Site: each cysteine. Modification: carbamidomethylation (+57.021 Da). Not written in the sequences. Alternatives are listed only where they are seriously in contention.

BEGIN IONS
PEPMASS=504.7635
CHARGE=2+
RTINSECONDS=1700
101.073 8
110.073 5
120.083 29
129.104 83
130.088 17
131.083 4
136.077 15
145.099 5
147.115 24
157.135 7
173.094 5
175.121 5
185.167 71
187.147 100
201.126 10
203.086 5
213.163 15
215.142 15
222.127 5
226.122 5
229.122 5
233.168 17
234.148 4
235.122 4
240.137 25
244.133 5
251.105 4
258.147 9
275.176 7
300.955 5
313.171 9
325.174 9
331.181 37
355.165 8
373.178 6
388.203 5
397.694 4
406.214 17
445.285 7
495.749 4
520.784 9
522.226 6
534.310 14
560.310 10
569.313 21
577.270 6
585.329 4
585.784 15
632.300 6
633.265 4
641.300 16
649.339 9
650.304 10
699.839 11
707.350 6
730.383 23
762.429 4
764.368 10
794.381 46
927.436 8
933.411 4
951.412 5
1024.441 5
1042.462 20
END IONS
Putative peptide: TLSM[+15.9949]DGIQK
Probability correct: 99%
Modifications: oxidation on M4 | Calculated monoisotopic mass: 1007.4957 Da | Precursor mass error: +16.5 ppm | Share of listed intensity explained: 40% | Protein: Transketolase (tkt, A0AAW9JZU0) | Residues: 15-23 | Taxon: Carnobacterium maltaromaticum
Peak assignments: 187.147 (a2), 129.104 (y1-H2O), 794.381 (y7), 147.115 (y1), 730.383 (y7-CH4SO), 130.088 (y1-NH3), 215.142 (b2), 560.310 (y5), 258.147 (y2-NH3), 101.073 (imm. Q), 275.176 (y2), 445.285 (y4), 707.350 (y6), 397.694 (y7 2+)

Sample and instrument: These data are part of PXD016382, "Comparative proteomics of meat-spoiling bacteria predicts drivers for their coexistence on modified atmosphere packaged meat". Conditions of this sample: material: bacterial cells; medium: meat simulation medium; time: exponential growth phase. The digesting enzyme was trypsin. The measurements used Q Exactive HF-X as the mass spectrometer and HCD for fragmentation.